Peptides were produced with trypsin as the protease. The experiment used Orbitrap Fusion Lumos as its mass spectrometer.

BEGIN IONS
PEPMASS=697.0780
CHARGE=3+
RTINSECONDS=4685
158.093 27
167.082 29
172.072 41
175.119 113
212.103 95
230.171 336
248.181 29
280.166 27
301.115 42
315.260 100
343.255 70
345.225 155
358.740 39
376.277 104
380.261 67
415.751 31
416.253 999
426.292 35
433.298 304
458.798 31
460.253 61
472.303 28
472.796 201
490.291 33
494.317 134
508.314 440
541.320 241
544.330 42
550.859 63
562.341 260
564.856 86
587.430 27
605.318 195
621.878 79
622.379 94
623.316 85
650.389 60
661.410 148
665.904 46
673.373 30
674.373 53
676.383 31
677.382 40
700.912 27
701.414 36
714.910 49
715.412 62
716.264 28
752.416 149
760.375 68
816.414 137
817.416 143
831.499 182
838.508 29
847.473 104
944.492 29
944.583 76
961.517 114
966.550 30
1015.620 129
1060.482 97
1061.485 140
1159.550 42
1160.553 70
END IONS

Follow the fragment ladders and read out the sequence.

Since the precursor at m/z 697.0780 has charge 3+, its neutral mass is 2088.212 Da.

Beginning at water plus a proton (19.018), read the y ions from the C-terminus:
y1 376.277: +357.259 = K(+229.16)
y2 433.298: +57.021 = G
y3 562.341: +129.043 = E
y4 661.410: +99.069 = V
y 847.473: +186.063 = perhaps W, or A + D, or E + G (order unknown)
y 961.517: +114.044 = N
Mass difference, last y ion to MH+: 1127.70 = an open gap

b ladder, read from the N-terminal end, beginning with a proton (1.007):
b1 587.430: +586.423 = K(+229.16) with the terminal +229.16
b3 831.499: +244.069 = perhaps D + E, or M(+15.99) + P (order unknown)
b4 944.583: +113.084 = L/I
b5 1015.620: +71.037 = A

Across the two ladders, b 1015.620 to the complement of y 961.517: 113.09 = L/I

Putting the steps together: [TMT6plex]-K[TMT6plex][gap 244.069]LALN[gap 186.063]VEGK[TMT6plex]. This is not a full sequence. I and L are not distinguished.

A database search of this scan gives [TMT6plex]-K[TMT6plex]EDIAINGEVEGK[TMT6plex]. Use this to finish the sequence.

Gap 244.069 -> ED (244.070)
Gap 186.063 -> GE (186.064)
Whole peptide: calculated 2088.204 Da, measured 2088.212.

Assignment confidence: 99%
Interpreted peaks:
| m/z | ion |
|---|---|
| 416.253 | b3^2 |
| 508.314 | b5^2 |
| 230.171 | tag ion |
| 433.298 | y2 |
| 562.341 | y3 |
| 472.796 | b4^2 |
| 831.499 | b3 |
| 661.410 | y4 |
| 1015.620 | b5 |
| 961.517 | y7 |
| 376.277 | y1 |
| 847.473 | y6 |
| 622.379 | b7^2 13C |
| 564.856 | b6^2 |
| 621.878 | b7^2 |
| 944.583 | b4 |
| 715.412 | b9^2 13C |
| 650.389 | b8^2 |
| 714.910 | b9^2 |
| 301.115 | int(NGE) |
| 544.330 | y3-H2O |
| 172.072 | int(NG) |
| 358.740 | b2^2 |
| 944.492 | y7-NH3 |
| 587.430 | b1 |
Probably co-isolated: [TMT6plex]-IM[Oxidation]DPNIVGNEHYDVAR, 3+, precursor 696.69. Ions: y1 175.119, y3 345.225, y4 460.253, b2 490.291, b3 605.318, y5 623.316, y6 760.375, b5 816.414, y9 1060.482, y10 1159.550